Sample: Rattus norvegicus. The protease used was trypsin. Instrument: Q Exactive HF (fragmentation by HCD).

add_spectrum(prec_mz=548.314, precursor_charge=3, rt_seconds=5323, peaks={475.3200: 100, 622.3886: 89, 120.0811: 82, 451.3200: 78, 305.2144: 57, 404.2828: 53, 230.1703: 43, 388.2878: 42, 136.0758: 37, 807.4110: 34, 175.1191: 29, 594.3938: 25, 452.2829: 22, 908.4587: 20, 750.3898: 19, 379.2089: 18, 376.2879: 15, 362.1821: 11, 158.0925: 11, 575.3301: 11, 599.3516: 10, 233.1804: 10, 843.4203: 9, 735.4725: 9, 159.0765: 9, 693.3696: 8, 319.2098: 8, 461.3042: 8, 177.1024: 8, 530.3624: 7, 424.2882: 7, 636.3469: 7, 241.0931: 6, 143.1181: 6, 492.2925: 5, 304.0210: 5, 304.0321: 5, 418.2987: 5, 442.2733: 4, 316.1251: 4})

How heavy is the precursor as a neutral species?
Neutral mass: 1641.920 Da; formula: (m/z − 1.00728) × 3.

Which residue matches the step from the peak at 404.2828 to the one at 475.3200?
With a residue mass of 71.0371, alanine (A) matches the gap of 71.0372.

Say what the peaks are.
175.1191 [y1] | 379.2089 [y3] | 492.2925 [y4] | 636.3469 [y6] | 693.3696 [y7] | 750.3898 [y8] | 807.4110 [y9] | 908.4587 [y10] | 404.2828 [b1] | 475.3200 [b2] | 622.3886 [b3] | 735.4725 [b4] | 158.0925 [y1-NH3] | 362.1821 [y3-NH3] | 376.2879 [a1] | 594.3938 [a3] | 159.0765 [internal TG] | 120.0811 [F immonium] | 305.2144 [whole tag]

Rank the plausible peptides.
1. [TMTpro]-VAFITGGGSGIGFR, probability 0.99

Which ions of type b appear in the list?
b1, b2, b3 and b4.

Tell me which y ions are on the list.
y1, y3, y4, y6, y7, y8, y9 and y10.